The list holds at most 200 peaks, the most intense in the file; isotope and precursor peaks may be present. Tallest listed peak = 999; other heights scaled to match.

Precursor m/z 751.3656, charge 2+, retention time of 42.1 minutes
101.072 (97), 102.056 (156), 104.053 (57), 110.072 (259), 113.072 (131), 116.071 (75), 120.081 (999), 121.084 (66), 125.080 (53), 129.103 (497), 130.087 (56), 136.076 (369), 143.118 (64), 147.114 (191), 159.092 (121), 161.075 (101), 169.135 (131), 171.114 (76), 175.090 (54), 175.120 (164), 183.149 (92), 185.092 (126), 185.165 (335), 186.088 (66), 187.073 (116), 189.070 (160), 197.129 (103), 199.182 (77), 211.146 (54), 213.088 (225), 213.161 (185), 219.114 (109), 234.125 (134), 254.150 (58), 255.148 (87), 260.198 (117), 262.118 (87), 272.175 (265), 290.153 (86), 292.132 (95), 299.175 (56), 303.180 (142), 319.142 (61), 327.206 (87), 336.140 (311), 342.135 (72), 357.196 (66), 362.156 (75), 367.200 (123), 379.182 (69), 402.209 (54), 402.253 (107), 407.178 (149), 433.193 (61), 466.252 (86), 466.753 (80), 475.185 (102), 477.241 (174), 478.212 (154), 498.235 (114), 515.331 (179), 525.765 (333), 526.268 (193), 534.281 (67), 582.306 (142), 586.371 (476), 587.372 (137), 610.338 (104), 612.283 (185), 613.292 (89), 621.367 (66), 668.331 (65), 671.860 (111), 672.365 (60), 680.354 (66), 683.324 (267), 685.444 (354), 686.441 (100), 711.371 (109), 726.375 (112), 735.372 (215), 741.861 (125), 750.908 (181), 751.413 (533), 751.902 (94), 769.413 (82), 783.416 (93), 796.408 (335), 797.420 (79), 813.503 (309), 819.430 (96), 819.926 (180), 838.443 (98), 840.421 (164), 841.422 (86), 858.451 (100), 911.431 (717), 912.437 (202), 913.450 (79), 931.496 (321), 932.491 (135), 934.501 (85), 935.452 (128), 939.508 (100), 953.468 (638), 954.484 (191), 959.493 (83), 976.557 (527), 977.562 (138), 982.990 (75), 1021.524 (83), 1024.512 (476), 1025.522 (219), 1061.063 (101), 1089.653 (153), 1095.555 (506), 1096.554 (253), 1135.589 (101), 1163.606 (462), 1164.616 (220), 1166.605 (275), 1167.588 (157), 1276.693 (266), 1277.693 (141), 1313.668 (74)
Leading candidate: GMFAALDLANMGYK - 99%
Modifications: none
Chemical formula: C67H104N16O19S2
Mass error: +4.1 ppm
Backbone bonds with an ion: 11 of 13
Residues the ladder does not order: G1-M2, G12-Y13
Assignments: immonium M at 104.053, immonium F at 120.081, immonium F M+1 at 121.084, y1-H2O at 129.103, y1-NH3 at 130.087, immonium Y at 136.076, y1 at 147.114, a2 at 161.075, b2 at 189.070, int(FAA) at 290.153, int(LAN) at 299.175, b3 at 336.140, y3 at 367.200, a4 at 379.182, b4 at 407.178, b5 at 478.212, y4 at 498.235, y5 at 612.283, y5 M+1 at 613.292, y6 at 683.324, y7 at 796.408, y8 at 911.431, y8 M+1 at 912.437, y9 at 1024.512, y9 M+1 at 1025.522, y10 at 1095.555, y10 M+1 at 1096.554, y11 at 1166.605, y12 at 1313.668

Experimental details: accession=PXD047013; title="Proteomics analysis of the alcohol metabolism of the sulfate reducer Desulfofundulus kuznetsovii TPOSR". Source species: Desulfofundulus sp. TPOSR. The study asks which enzymes a newly isolated thermophilic sulfate reducer uses to oxidise methanol, since its methyl transferase operon is incomplete. Cells were grown with sulfate and methanol, ethanol or lactate as electron donor, in medium with or without cobalt and vitamin B12, and whole-cell proteomes were compared by label-free quantification. Conditions of this sample: strain: TPOSR (DSM 110707); genome: GCF_011393055.1; material: cells; treatment: lactate (20 mM) as electron donor; time: mid-exponential phase. Proteins were digested with trypsin. MS/MS on Orbitrap Exploris 480, fragmentation by HCD.